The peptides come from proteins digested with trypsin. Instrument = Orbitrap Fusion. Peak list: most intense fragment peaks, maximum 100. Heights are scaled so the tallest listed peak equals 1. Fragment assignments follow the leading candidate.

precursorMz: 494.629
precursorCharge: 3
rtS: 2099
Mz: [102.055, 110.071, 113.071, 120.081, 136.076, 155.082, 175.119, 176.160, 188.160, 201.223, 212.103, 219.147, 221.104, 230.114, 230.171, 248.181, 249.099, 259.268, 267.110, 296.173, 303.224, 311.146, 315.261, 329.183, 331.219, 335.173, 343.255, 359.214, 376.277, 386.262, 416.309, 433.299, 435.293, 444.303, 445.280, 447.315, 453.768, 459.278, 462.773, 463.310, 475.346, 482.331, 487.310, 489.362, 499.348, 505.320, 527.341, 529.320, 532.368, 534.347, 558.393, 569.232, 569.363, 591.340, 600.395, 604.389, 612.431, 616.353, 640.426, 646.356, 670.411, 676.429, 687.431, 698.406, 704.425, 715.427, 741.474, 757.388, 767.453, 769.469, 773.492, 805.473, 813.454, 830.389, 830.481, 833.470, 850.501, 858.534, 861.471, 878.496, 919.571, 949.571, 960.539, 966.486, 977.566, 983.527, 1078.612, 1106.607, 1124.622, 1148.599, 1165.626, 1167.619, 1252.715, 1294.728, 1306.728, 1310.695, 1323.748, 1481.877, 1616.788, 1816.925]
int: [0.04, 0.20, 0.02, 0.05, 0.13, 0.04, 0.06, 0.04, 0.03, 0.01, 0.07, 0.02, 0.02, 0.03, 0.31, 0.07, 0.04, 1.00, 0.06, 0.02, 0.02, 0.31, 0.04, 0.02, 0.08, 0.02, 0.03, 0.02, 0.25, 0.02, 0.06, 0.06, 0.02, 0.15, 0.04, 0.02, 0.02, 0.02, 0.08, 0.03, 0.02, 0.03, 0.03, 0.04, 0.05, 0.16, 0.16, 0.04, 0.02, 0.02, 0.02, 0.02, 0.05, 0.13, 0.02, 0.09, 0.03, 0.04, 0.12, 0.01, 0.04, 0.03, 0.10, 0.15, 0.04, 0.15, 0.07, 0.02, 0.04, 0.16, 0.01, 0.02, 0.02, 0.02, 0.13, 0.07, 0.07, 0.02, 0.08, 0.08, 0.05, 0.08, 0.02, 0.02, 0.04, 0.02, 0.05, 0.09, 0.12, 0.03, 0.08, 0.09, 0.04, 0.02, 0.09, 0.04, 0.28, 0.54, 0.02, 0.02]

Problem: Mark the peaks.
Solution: 102.055 imm. E | 136.076 imm. Y | 230.171 tag ion | 315.261 a1 | 343.255 b1 | 376.277 y1 | 482.331 b2-NH3 | 487.310 y2-H2O | 505.320 y2 | 558.393 a3 | 569.363 b3-NH3 | 604.389 y3 | 698.406 b4-NH3 | 715.427 b4 | 767.453 y4 | 850.501 a5 | 861.471 b5-NH3 | 878.496 b5 | 949.571 a6 | 960.539 b6-NH3 | 977.566 b6 | 983.527 y6 | 1078.612 a7 | 1106.607 b7 | 1481.877 p

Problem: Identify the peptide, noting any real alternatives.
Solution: (tmt)-IRSEYVEK(tmt)
Match probability: 0.99
Runners-up: none close

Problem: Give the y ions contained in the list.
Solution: y1, y2, y3, y4 and y6.

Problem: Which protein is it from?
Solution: Uncharacterized transferase YtoA (ytoA, O34696), residues 154 to 161.

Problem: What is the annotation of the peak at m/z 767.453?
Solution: Ion: y4. m/z: 767.453. Corresponds to the last 4 residues (YVEK), charge 1+.